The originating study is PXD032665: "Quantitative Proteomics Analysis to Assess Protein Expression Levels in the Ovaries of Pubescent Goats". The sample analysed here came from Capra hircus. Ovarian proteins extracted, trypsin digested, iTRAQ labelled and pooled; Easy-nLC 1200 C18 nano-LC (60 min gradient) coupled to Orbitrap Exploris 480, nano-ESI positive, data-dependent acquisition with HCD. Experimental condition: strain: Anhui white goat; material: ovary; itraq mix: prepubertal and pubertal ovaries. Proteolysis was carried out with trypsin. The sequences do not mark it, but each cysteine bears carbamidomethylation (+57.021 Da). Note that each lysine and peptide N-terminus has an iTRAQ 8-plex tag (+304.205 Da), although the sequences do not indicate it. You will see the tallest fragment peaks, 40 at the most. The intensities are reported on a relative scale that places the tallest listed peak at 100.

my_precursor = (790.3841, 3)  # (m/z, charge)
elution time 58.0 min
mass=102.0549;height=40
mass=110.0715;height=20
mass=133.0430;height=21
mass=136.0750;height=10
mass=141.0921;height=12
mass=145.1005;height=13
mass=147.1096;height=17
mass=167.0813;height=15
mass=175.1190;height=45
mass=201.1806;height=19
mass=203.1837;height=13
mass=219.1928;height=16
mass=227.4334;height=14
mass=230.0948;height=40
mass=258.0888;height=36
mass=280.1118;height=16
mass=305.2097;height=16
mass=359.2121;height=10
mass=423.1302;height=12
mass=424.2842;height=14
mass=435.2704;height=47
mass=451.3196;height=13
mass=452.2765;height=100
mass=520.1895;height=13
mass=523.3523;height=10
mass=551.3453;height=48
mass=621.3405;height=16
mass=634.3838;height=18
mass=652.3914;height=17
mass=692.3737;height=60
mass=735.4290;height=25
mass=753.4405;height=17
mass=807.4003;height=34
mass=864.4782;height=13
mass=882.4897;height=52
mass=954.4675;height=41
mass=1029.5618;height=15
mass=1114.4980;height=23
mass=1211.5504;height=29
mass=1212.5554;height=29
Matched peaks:
y1	175.1190
y3	435.2704
y5	621.3405
y6	692.3737
y7	807.4003
y8	954.4675
y9	1114.4980
y10	1211.5504
b1	452.2765
b2	551.3453
b3	652.3914
b4	753.4405
b5	882.4897
b6	1029.5618
b3-H2O	634.3838
b4-H2O	735.4290
b5-H2O	864.4782
a1	424.2842
a2	523.3523
internal-PC-CO	230.0948
internal-PC	258.0888
internal-CFD	423.1302
internal-PCFD	520.1895
immonium E	102.0549
immonium C(cam)	133.0430
intact tag	305.2097
y10 iso1	1212.5554
Hits:
- FVTTEFEPCFDAADFIR (99%)
PTMs: only the fixed ones
Molecular formula: C102[13C]7H157N24[15N]O32S
Matched intensity: 82%
Bonds covered: 14 of 16
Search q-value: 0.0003
Protein: Glycine amidinotransferase (GATM, A0A452EZU8)
Location: 244-260
Species: Capra hircus
Order not fixed by the main ion series: A13-D14, F15-I16